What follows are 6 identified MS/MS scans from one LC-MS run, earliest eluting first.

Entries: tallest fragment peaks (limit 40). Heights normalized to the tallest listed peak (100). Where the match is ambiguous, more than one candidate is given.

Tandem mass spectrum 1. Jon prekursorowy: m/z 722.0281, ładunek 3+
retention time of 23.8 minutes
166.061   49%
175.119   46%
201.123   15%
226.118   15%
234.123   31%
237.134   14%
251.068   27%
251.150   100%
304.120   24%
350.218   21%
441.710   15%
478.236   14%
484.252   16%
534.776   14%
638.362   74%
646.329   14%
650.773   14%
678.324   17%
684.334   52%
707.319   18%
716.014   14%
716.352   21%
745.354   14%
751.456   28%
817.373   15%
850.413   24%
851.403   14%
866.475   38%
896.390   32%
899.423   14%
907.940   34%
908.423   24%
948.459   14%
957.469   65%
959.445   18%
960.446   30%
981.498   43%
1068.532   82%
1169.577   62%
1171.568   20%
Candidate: IHVDKEC[Carbamidomethyl]LTSDDISTFKR
Confidence: 0.99
PTMs: carbamidomethylation on C7
Mass error: -0.3 ppm
Matched intensity: 66%
Bonds covered: 12 of 17
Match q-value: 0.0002
Marked peaks: b2 (251.150), y9 (1068.532), y5 (638.362), y16^2+ (957.469), y10 (1169.577), y17^3+ (684.334), y1 (175.119), y8 (981.498), y7 (866.475), y15^2+ (907.940), y6 (751.456), y14^2+ (850.413), b3 (350.218), p-NH3^3+ (716.352), b12^2+ (707.319), int. IS (201.123), b7^2+ (441.710), y16-H2O^2+ (948.459), y9^2+ (534.776), int. HV (237.134), y15-NH3^2+ (899.423)

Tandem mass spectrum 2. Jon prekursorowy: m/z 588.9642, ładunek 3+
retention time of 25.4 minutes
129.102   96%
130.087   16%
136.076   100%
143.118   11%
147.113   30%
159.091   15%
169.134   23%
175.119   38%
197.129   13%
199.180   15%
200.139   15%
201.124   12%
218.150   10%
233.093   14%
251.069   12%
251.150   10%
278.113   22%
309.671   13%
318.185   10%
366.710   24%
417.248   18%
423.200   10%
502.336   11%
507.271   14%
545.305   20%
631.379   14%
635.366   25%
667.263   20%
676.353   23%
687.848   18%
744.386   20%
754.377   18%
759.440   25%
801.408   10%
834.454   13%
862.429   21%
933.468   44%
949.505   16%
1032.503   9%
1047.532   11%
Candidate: YNLNEDEKQELTLR
Confidence: 0.99
PTMs: none
Mass error: +1.0 ppm
Matched intensity: 30%
Bonds covered: 7 of 13
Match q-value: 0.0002
Marked peaks: imm Y (136.076), y1 (175.119), y6 (759.440), b2 (278.113), y12^2+ (744.386), y11^2+ (687.848), y5 (631.379), y4 (502.336), y13^2+ (801.408)
Probable second peptide in the scan: KIHGAQPVAWSEELAK, 3+, precursor 588.65. Ions: y1 (147.113), y2 (218.150), b6 (635.366), y6 (676.353), y7 (862.429), y8 (933.468)

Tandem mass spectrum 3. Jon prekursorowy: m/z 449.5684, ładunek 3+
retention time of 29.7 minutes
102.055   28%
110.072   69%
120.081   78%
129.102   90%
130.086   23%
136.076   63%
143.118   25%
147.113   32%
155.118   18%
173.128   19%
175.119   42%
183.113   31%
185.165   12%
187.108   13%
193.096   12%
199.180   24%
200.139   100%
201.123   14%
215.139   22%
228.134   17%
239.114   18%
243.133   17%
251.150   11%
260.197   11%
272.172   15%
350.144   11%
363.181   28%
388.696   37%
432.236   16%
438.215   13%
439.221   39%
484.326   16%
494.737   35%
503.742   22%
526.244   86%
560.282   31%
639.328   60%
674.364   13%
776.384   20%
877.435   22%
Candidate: NLLETHIYGMR
Confidence: 0.99
PTMs: none
Mass error: +1.6 ppm
Matched intensity: 61%
Bonds covered: 8 of 10
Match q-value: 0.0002
Marked peaks: a2 (200.139), y4 (526.244), imm H (110.072), imm Y (136.076), y5 (639.328), y1 (175.119), y7^2+ (439.221), y6^2+ (388.696), y8-H2O^2+ (494.737), y9^2+ (560.282), y3 (363.181), imm E (102.055), y7 (877.435), int. LE-CO (215.139), y8^2+ (503.742), y6 (776.384), int. TH (239.114), b2 (228.134), int. LE (243.133), int. HI (251.150)

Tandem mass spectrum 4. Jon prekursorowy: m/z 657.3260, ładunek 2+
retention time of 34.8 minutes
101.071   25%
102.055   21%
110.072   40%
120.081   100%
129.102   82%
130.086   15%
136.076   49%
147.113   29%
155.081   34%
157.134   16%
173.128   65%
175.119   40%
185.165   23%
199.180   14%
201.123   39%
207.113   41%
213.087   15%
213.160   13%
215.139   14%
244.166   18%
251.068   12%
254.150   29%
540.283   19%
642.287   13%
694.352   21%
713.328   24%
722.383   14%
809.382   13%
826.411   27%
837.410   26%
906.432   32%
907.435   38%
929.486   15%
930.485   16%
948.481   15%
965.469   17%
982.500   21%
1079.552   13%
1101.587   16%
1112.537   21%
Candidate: SFPGVLAYNMSK
Confidence: 0.90
PTMs: none
Mass error: -8.5 ppm
Matched intensity: 45%
Bonds covered: 6 of 11
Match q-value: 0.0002
Marked peaks: imm F (120.081), y1-H2O (129.102), imm Y (136.076), a2 (207.113), int. PGV (254.150), y1 (147.113), y7 (826.411), y6 (713.328), y9 (982.500), y10^2+ (540.283), y9-NH3 (965.469), y1-NH3 (130.086), y7-NH3 (809.382), y5 (642.287), y10 (1079.552)

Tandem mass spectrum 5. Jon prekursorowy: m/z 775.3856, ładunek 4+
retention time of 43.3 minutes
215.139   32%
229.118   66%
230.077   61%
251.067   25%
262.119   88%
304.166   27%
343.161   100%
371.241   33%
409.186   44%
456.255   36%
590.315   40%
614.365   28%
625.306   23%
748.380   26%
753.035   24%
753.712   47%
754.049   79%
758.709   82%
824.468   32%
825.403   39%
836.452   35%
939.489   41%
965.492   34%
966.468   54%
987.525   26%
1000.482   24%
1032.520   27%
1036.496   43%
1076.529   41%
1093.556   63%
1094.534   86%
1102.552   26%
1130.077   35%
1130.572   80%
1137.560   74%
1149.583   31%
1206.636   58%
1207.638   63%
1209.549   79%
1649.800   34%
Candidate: FNFFVGLPNGNNKPFMTADMEIKDVPR
Confidence: 0.90
PTMs: none
Mass error: -0.7 ppm
Matched intensity: 33%
Bonds covered: 9 of 26
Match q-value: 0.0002
Marked peaks: b2 (262.119), y20^3+ (758.709), y20^2+ (1137.560), b10 (1093.556), b3 (409.186), b10-NH3 (1076.529), y14^2+ (825.403), y14 (1649.800), y3 (371.241), y5 (614.365), int. FVG (304.166), y9 (1102.552), y8 (987.525), int. PNGNNK (625.306)

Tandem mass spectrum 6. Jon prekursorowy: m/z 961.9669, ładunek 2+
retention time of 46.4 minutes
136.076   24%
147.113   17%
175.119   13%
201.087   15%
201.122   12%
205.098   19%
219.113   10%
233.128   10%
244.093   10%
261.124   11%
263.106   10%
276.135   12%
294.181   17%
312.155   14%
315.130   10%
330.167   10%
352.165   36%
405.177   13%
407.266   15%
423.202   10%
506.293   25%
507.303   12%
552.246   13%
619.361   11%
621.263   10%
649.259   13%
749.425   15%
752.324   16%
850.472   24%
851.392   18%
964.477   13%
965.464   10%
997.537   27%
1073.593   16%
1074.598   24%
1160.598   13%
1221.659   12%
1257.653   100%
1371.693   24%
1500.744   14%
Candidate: FGFAENPYFTNEVLFK
Confidence: 0.99
PTMs: none
Mass error: -3.0 ppm
Matched intensity: 70%
Bonds covered: 12 of 15
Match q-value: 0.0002
Marked peaks: y10 (1257.653), b3 (352.165), y8 (997.537), y7 (850.472), imm Y (136.076), y11 (1371.693), b2 (205.098), y1 (147.113), y2 (294.181), int. PYFTNE (752.324), y3 (407.266), y6 (749.425), int. AE (201.087), y12 (1500.744), y9 (1160.598), b5 (552.246), int. GFAE (405.177), b6-NH3 (649.259), int. GFA (276.135), int. PY (261.124), int. PY-CO (233.128), int. AEN (315.130), int. EN (244.093), int. FA (219.113), b4 (423.202)

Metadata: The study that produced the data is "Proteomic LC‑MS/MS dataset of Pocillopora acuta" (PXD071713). The sample originates from Pocillopora acuta. The sample: material: whole larvae (pool of 10); time: planula larva. Enzyme: trypsin. For these measurements the instrument was Q Exactive HF and fragmentation was done by HCD.